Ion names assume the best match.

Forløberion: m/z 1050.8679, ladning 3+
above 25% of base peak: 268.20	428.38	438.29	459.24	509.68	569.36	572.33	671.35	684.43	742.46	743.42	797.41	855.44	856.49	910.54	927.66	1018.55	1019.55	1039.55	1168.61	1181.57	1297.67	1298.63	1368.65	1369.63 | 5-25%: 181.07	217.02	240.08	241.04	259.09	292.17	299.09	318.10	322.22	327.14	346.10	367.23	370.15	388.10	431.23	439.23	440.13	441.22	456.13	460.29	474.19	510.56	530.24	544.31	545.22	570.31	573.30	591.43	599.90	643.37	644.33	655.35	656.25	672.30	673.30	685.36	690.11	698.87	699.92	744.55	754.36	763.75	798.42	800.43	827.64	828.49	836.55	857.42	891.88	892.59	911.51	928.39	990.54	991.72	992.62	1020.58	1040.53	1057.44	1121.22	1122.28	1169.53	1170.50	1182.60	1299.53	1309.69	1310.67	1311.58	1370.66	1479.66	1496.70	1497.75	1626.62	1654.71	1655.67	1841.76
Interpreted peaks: y2+ 268.20 | b3+ 322.22 | y3+ 367.23 | b8++ 428.38 | a4+ 431.23 | y4+ 438.29 | y4+ 13C 439.23 | b4-H2O+ 441.22 | b4+ 459.24 | b4+ 13C 460.29 | b9++ or b13+++ 509.68 | a5+ 544.31 | y5+ 569.36 | y5+ 13C 570.31 | b5+ 572.33 | b5+ 13C 573.30 | b10++ 591.43 | a6+ 643.37 | b11++ 655.35 | b6+ 671.35 | b6+ 13C 672.30 | y6+ 684.43 | y6+ 13C 685.36 | b12++ 698.87 | b7+ 742.46 | b7+ 13C 743.42 | b13-H2O++ 754.36 | y7+ 797.41 | y7+ 13C 798.42 | b8+ 855.44 | b8+ 13C 856.49 | b15++ 891.88 | y8+ 910.54 | y8+ 13C 911.51 | b16++ 927.66 | a9+ 990.54 | b9+ 1018.55 | b9+ 13C 1019.55 | y9+ 1039.55 | y9+ 13C 1040.53 | b19++ 1121.22 | y10+ 1168.61 | y10+ 13C 1169.53 | b10+ 1181.57 | b10+ 13C 1182.60 | y11+ 1297.67 | y11+ 13C 1298.63 | b11+ 1309.69 | b11+ 13C 1310.67 | y12+ 1368.65 | y12+ 13C 1369.63 | y13+ 1496.70 | b14+ 1654.71 | b14+ 13C 1655.67 | y16+ 1841.76
Candidates:
- LAHHLVALYYQSEEQAEEELLDMAVLK(+8) (firm, 99%)
PTMs: a heavy SILAC label on K27 | Elemental formula: C135[13C]6H220N32[15N]2O45S | Precursor error: -0.5 ppm | Explained intensity: 73% | Cleavages seen: 22 of 26 | Source protein: DNA replication licensing factor MCM4 (MCM4, P33991) | Location: 662-688 | Precursor neutral mass: 3149.582 Da | Residues the ladder does not order: L1-H3, L26-K27

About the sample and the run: Organism of origin: Homo sapiens. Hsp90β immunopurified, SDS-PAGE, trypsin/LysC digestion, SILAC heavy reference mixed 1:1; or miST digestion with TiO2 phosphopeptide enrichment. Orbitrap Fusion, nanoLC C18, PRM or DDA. Tandem mass spectra were obtained on Orbitrap Fusion. Fragments were measured at unit resolution, so match them within 0.5 m/z.